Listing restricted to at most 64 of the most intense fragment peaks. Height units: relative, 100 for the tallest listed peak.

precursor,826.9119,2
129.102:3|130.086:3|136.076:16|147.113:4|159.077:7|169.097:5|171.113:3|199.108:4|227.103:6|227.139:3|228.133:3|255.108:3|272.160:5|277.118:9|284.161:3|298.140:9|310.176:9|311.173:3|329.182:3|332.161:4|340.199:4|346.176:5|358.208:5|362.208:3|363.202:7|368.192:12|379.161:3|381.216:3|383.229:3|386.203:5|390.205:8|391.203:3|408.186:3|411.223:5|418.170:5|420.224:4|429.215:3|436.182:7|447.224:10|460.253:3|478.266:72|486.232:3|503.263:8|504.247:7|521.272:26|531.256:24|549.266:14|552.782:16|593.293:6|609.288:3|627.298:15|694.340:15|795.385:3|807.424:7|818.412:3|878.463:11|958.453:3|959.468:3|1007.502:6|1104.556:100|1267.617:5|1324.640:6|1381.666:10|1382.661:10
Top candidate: TGLGGYPEAITDPAYK 99%
Modified residues: none
Formula: C75H113N17O25
Protein match: Carbamoyl-phosphate synthase [ammonia], mitochondrial (CPS1, P31327)
Organism: Homo sapiens
Neutral mass: 1651.809 Da
Stretches of unproven order: T1-G2
Peak identities:
129.102:3 [y1-H2O]|130.086:3 [y1-NH3]|136.076:16 [immonium Y]|147.113:4 [y1]|159.077:7 [b2]|169.097:5 [internal-PA]|171.113:3 [internal-GL]|199.108:4 [internal-PE-CO]|227.103:6 [internal-PE]|227.139:3 [?]|228.133:3 [internal-GLG]|255.108:3 [?]|272.160:5 [b3]|277.118:9 [?]|284.161:3 [?]|298.140:9 [internal-PEA]|310.176:9 [y2]|311.173:3 [b4-H2O]|329.182:3 [b4]|332.161:4 [internal-PAY]|340.199:4 [?]|346.176:5 [?]|358.208:5 [a5]|362.208:3 [?]|363.202:7 [y3-H2O]|368.192:12 [b5-H2O]|379.161:3 [?]|381.216:3 [y3]|383.229:3 [?]|386.203:5 [b5]|390.205:8 [?]|391.203:3 [?]|408.186:3 [?]|411.223:5 [internal-PEAI]|418.170:5 [?]|420.224:4 [?]|429.215:3 [?]|436.182:7 [?]|447.224:10 [?]|460.253:3 [y4-H2O]|478.266:72 [y4]|486.232:3 [?]|503.263:8 [?]|504.247:7 [?]|521.272:26 [a6]|531.256:24 [b6-H2O]|549.266:14 [b6]|552.782:16 [y10^2+]|593.293:6 [y5]|609.288:3 [?]|627.298:15 [internal-PEAITD]|694.340:15 [y6]|795.385:3 [?]|807.424:7 [y7]|818.412:3 [?]|878.463:11 [y8]|958.453:3 [?]|959.468:3 [?]|1007.502:6 [y9]|1104.556:100 [y10]|1267.617:5 [y11]|1324.640:6 [y12]|1381.666:10 [y13]|1382.661:10 [y13 isotope]

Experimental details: The sample derives from Homo sapiens. Experimental condition: method: Q Exactive, LC-MS/MS. Fragmentation was done with HCD.